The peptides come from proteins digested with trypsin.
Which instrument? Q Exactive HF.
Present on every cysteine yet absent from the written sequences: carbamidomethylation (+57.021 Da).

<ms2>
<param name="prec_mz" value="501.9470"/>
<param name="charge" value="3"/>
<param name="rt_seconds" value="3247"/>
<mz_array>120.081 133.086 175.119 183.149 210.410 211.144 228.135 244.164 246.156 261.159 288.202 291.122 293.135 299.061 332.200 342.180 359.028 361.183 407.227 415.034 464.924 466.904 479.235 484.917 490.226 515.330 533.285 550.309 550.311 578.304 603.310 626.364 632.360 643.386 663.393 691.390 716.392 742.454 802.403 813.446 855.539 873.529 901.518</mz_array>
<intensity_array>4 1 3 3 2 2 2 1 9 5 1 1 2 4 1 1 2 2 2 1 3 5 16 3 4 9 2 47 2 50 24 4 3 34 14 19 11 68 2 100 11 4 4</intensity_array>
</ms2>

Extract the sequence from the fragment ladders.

With a charge of 3+, the precursor at m/z 501.9470 amounts to 1502.819 Da as a neutral molecule.

y ions read from the C-terminal end; the starting point is water plus a proton (19.018):
y1 175.119: +156.101 = R
y2 246.156: +71.037 = A
y3 361.183: +115.027 = D
y4 490.226: +129.043 = E
y5 603.310: +113.084 = L/I
y6 716.392: +113.082 = L/I
y7 813.446: +97.054 = P
Difference between MH+ and the last y ion: 690.38 = a gap of unknown composition

With a proton (1.007) as the starting point, the b ladder from the N-terminus reads:
b ion 479.235: +478.228 = a gap of unknown composition
b ion 578.304: +99.069 = V
b ion 691.390: +113.086 = L/I
b ion 901.518: +210.128 = possibly L/I + P

From these steps alone: (478.228 Da)VLPLLEDAR. Each L may be isoleucine.

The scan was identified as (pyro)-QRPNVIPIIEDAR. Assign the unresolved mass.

478.228 Da is (pyro)-QRPN, whose residues add up to 478.229.
The whole peptide comes to 1502.821 Da, against 1502.819 measured.

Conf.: 0.99
Ions assigned:
m/z 813.446: y7
m/z 578.304: b5
m/z 550.309: a5
m/z 603.310: y5
m/z 691.390: b6
m/z 479.235: b4
m/z 663.393: a6
m/z 716.392: y6
m/z 246.156: y2
m/z 901.518: b8
m/z 490.226: y4
m/z 873.529: a8
m/z 175.119: y1
m/z 183.149: internal IP-CO
m/z 361.183: y3
m/z 211.144: internal IP
m/z 407.227: y7²⁺